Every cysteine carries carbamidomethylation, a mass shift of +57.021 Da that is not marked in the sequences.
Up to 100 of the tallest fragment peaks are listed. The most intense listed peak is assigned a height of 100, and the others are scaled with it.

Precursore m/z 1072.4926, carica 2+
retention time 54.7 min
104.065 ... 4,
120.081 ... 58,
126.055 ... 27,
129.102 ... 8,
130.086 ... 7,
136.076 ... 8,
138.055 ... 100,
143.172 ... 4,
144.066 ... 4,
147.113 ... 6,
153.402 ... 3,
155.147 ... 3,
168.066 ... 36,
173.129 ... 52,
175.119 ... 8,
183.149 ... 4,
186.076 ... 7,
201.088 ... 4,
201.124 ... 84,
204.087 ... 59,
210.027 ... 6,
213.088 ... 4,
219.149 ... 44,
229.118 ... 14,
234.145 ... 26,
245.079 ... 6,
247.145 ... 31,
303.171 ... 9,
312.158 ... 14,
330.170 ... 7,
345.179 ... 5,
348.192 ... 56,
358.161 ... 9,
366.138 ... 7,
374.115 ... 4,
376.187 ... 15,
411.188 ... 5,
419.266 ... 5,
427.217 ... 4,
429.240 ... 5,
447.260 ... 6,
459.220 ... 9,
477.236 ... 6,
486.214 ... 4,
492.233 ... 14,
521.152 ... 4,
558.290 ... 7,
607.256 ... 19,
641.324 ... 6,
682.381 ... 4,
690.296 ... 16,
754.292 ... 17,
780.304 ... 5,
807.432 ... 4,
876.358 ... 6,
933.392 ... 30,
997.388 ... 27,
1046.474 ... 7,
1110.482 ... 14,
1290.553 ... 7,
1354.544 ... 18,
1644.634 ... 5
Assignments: 147.113 is y1 +K, 234.145 is y2 +S, 492.233 is y4 +EE, 607.256 is y5 +D, 754.292 is y6 +M(ox), 997.388 is y8 +GW, 1110.482 is y9 +L, 1354.544 is y11 +DE, 201.124 is b2 +TV, 348.192 is b3 +F, 447.260 is b4 +V, 129.102 is y1-H2O, 130.086 is y1-NH3, 345.179 is y3-H2O, 690.296 is y6-CH4SO, 933.392 is y8-CH4SO, 1046.474 is y9-CH4SO, 1290.553 is y11-CH4SO, 558.290 is b5-H2O, 173.129 is a2, 419.266 is a4, 219.149 is int. VF-CO, 229.118 is int. VE, 245.079 is int. DE, 247.145 is int. VF, 358.161 is int. LDE, 376.187 is int. FVE, 477.236 is int. FVET, 521.152 is int. M(ox)DEE, 120.081 is immonium F
Candidate: TVFVETLDELGWM(ox)DEESK (99%)
Elemental formula: C94H142N20O35S | Calculated monoisotopic mass: 2142.9667 Da | Mass error: +1.8 ppm | Bonds covered: 11 of 17 | Protein's organism: Homo sapiens | Precursor neutral mass: 2142.971 Da | Residues whose order the peaks leave open: T1-V2, E5-L7, D8-E9, G11-W12

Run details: The sample comes from Homo sapiens. Sample details: material: ejaculated spermatozoa. The enzyme used for digestion was trypsin. These are HCD spectra.